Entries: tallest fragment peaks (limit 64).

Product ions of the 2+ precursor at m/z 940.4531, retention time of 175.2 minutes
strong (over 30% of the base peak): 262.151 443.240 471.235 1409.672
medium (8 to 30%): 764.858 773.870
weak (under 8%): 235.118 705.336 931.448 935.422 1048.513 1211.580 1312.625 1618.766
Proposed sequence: YGIHPTYIQEMLGDSR 0.90
Modifications: none | Elemental formula: C83H126N22O26S | Calculated monoisotopic mass: 1878.8934 Da | Matched intensity: 100% | Backbone bonds with an ion: 7 of 15 | From protein: Aldolase/synthase (PP_1791, Q88LY5)
Fragment ions: int(HP) = 235.118, y2 = 262.151, a4 = 443.240, b4 = 471.235, y12^2 = 705.336, y13-18^2 = 764.858, y13^2 = 773.870, p-18^2 = 931.448, y8 = 935.422, y9 = 1048.513, y10 = 1211.580, y11 = 1312.625, y12 = 1409.672, b14 = 1618.766

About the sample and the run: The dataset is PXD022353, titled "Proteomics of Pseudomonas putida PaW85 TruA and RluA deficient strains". Origin (species): Pseudomonas putida KT2440. Recorded for this sample: strain: PaW85 (KT2440 isogenic); material: whole cells; genotype: rluA deletion; medium: M9 glucose + casamino acids; time: mid-log phase. Enzyme: trypsin. Measurements were performed with LTQ Orbitrap XL as the instrument.